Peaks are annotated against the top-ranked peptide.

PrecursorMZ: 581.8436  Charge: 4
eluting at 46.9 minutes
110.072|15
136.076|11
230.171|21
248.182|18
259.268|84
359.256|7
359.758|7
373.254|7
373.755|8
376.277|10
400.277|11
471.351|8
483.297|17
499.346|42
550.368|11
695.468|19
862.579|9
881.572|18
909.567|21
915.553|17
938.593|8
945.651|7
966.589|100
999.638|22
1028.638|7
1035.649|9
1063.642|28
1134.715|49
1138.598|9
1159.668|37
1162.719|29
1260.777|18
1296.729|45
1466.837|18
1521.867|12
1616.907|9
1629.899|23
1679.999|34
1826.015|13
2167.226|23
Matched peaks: 376.277 y1 +K(tmt); 862.579 y3 +EK(tmt); 999.638 y4 +H; 1159.668 y5 +C(cam); 1296.729 y6 +H; 1466.837 y8 +GI; 1629.899 y9 +Y; 1826.015 y11 +PV; 400.277 b2 +(tmt)-IG; 499.346 b3 +V; 695.468 b5 +PV; 915.553 b7 +YG; 1028.638 b8 +I; 471.351 a3; 110.072 imm H; 136.076 imm Y; 230.171 tag ion
Suggested sequence: (tmt)-IGVPVYGIHC(cam)HEK(tmt)K(tmt) (confident, 99%)
Modifications: a TMT 6/10/11-plex tag on the N-terminus, carbamidomethylation on C10, a TMT 6/10/11-plex tag on K13 and a TMT 6/10/11-plex tag on K14
Elemental formula: C98[13C]12H177N24[15N]3O25S
Theoretical neutral mass: 2323.3443 Da
Precursor mass error: +0.4 ppm
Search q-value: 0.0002
Measured neutral mass: 2323.345 Da
Residues the ladder does not order: I1-G2, P4-V5, E12-K13

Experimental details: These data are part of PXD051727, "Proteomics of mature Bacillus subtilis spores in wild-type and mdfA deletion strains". The specimen is from Bacillus subtilis PY79. Sample conditions: strain: PY79; material: mature spores; extract: high pH reversed-phase peptide fraction; fraction: 7. enzyme=trypsin. What were the spectra measured on? Orbitrap Fusion.